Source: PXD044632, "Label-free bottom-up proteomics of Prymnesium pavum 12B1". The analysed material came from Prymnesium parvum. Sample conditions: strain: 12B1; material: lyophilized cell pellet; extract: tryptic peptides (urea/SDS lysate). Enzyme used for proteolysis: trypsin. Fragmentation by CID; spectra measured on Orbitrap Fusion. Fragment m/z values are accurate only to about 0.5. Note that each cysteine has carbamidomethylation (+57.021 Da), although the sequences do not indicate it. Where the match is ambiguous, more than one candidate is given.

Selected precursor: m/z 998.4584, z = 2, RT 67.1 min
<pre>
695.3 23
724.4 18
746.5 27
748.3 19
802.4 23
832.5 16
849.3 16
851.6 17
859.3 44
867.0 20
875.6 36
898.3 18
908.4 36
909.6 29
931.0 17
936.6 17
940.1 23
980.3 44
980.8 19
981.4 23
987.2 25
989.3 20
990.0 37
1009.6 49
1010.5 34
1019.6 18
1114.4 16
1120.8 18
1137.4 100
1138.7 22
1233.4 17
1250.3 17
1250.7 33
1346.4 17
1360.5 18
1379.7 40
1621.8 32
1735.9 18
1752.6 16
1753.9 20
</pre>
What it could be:
* FVQNQELQTCEFNNPK: 0.99
Formula: C86H130N24O29S; Monoisotopic mass: 1994.9156 Da; Mass error: -6.7 ppm; Share of listed intensity explained: 52%; Species: Prymnesium parvum; Order not shown by the fragments: F1-V2, N4-Q5, E11-N14, P15-K16
Assigned peaks: [(746.5, "b6"), (748.3, "y6"), (802.4, "y13-H2O^2+"), (859.3, "b7"), (875.6, "y14^2+"), (908.4, "y7"), (989.3, "prec-H2O^2+"), (1009.6, "y8"), (1010.5, "y8 M+1"), (1137.4, "y9"), (1250.7, "y10"), (1360.5, "b11-NH3"), (1379.7, "y11"), (1621.8, "y13"), (1735.9, "b14-NH3"), (1752.6, "b14")]